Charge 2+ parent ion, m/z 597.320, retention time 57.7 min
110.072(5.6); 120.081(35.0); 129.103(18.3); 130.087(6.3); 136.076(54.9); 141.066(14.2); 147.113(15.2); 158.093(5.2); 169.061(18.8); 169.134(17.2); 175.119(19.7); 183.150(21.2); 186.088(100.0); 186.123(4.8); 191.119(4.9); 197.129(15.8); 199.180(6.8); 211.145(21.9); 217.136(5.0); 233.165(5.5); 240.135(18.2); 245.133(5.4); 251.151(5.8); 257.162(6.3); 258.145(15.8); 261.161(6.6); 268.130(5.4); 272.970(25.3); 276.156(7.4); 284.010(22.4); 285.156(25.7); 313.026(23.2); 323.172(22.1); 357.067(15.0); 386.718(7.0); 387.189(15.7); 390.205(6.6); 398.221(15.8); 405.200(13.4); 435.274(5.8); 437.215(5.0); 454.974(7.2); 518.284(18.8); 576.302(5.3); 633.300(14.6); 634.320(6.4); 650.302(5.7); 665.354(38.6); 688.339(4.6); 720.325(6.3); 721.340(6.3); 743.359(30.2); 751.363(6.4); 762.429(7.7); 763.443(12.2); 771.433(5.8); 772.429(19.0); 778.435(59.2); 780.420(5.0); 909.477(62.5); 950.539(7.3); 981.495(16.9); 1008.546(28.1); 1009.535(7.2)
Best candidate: ANVMLFLEEK, very high
Molecular formula: C54H88N12O16S; Share of listed intensity explained: 50%; Cleavages seen: 8 of 9; Neutral mass: 1192.625 Da; Order not shown by the fragments: A1-N2
Peaks accounted for: b2 (186.088) | y7 (909.477) | y6 (778.435) | y5 (665.354) | imm(F) (120.081) | y8 (1008.546) | b3 (285.156) | b2-NH3 (169.061) | y4 (518.284) | y1-H2O (129.103) | y2-H2O (258.145) | y3-H2O (387.189) | y1 (147.113) | y3 (405.200) | y2 (276.156) | internal-LF (261.161) | internal-FLE (390.205) | y1-NH3 (130.087) | a3 (257.162) | internal-LF-CO (233.165) | internal-ML (245.133) | b3-NH3 (268.130) | a2 (158.093) | internal-ML-CO (217.136)

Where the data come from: Source species: Homo sapiens. Fragmentation type: HCD.